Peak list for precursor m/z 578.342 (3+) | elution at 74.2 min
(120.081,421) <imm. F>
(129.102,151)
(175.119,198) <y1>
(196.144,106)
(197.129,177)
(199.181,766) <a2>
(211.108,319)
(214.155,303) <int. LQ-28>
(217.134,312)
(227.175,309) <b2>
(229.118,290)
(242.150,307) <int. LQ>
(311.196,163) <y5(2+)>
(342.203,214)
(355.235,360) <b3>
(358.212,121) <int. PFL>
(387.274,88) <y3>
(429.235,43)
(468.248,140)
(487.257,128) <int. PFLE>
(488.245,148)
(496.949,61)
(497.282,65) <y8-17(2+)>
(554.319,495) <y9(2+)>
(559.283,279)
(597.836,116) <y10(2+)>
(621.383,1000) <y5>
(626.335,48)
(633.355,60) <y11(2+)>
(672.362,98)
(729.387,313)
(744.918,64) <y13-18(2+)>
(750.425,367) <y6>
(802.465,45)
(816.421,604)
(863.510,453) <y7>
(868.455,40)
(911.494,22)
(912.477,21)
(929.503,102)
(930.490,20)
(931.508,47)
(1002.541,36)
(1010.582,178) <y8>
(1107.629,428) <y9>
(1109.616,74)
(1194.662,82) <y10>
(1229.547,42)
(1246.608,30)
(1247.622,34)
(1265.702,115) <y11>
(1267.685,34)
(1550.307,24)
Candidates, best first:
* LLQIASPFLEPHLVR - 0.99
Modifications: none
Monoisotopic mass: 1732.0036 Da
Matched intensity: 63%
Bond coverage: 11 of 14
Species: Mus musculus
Neutral mass: 1732.004 Da

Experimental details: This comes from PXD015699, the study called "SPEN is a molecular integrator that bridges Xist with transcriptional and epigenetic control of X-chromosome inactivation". Organism(s): Mus musculus. Conditions of this sample: material: nuclear extract; extract: GFP-trap immunoprecipitate. Peptides were generated by digestion with trypsin. The measurements used Q Exactive HF-X as the mass spectrometer and HCD for fragmentation.